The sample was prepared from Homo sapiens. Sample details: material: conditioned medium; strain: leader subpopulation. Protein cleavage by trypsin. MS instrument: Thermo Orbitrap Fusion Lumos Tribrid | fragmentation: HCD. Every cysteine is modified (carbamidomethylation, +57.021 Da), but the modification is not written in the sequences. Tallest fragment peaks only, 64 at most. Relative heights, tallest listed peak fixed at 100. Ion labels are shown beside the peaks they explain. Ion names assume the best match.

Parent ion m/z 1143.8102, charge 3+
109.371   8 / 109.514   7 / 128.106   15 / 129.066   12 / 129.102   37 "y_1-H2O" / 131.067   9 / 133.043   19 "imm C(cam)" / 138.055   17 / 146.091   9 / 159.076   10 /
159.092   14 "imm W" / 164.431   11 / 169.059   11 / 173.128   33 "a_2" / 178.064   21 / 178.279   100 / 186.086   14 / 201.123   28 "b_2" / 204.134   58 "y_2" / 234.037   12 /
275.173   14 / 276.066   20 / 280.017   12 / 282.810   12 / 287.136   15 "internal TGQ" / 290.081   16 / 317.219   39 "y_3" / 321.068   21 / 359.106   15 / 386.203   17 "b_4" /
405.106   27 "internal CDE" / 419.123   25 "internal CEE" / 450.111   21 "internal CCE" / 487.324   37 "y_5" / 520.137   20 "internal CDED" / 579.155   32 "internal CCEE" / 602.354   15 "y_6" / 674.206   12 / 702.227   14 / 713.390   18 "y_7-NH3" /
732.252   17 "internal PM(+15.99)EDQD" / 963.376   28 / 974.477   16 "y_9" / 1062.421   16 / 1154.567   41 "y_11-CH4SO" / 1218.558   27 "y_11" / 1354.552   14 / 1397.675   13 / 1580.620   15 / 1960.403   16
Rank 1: VTGQCCEEWVCDEDSIKDPM(+15.99)EDQDGLLGK
Assignment confidence: fairly confident, 90%
PTMs: oxidation on M20
Formula: C139H217N37O56S4
Calculated mass: 3428.4153 Da
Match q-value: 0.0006
Protein match: CCN family member 1 (CCN1, O00622)
Position in protein: 153-181
Protein's organism: Homo sapiens
Precursor neutral mass: 3428.409 Da
Order not fixed by the main ion series: V1-T2, G3-Q4, C5-D18, P19-M20, E21-Q23, G25-L26, G28-K29